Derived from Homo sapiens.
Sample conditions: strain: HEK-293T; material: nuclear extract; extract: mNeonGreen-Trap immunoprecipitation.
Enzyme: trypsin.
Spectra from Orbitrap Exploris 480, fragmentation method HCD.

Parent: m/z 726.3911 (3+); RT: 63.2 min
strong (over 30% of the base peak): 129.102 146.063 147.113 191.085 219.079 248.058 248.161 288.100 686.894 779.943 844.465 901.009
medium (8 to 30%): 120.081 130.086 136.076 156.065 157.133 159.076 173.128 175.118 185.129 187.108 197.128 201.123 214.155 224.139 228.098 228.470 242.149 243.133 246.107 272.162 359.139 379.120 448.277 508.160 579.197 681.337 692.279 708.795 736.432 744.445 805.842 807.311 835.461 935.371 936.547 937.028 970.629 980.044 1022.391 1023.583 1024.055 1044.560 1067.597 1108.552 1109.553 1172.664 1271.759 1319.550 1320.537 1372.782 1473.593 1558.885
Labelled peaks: 147.113 y1 | 248.161 y2 | 448.277 y4 | 1172.664 y11 | 1372.782 y13 | 686.894 y13^2+ | 736.432 y14^2+ | 1558.885 y15 | 779.943 y15^2+ | 844.465 y16^2+ | 901.009 y17^2+ | 980.044 y19^2+ | 219.079 b2 | 129.102 y1-H2O | 130.086 y1-NH3 | 835.461 y16-H2O^2+ | 288.100 b3-H2O | 359.139 b4-H2O | 191.085 a2 | 157.133 internal AL-CO | 159.076 internal SA | 173.128 internal VT-CO | 185.129 internal AL | 187.108 internal SV | 201.123 internal VT | 228.098 internal SSA-H2O | 243.133 internal LE | 246.107 internal SSA | 272.162 internal SAL
Candidate sequences:
1. MSSALESVTVSDRPLGVSITK (confidence 0.99)
Modifications: none | Elemental formula: C92H161N25O33S | Matched intensity: 57% | Neutral mass: 2176.151 Da | Stretches of unproven order: M1-S2, S3-A4, T9-V10, S11-V17, S18-I19